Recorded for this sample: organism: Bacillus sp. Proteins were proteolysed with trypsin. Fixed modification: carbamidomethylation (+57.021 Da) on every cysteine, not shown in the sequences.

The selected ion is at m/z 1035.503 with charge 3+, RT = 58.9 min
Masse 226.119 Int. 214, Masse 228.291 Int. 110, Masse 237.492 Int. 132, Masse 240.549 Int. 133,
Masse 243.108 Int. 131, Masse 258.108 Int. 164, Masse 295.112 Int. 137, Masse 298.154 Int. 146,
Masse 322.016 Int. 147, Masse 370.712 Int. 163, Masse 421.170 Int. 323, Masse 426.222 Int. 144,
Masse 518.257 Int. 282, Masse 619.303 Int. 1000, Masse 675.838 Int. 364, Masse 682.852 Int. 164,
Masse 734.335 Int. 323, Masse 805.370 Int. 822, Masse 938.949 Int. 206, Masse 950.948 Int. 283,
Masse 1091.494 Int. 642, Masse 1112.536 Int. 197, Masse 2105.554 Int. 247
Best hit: KWTQELQHTQSIYEQISQAADTEQNK 0.60
Measured neutral mass: 3103.487 Da
Peak labels:
m/z 243.108: int QN
m/z 258.108: int QE
m/z 298.154: b2-17
m/z 421.170: int YEQ
m/z 518.257: y4
m/z 619.303: y5
m/z 734.335: y6
m/z 805.370: y7
m/z 1091.494: y10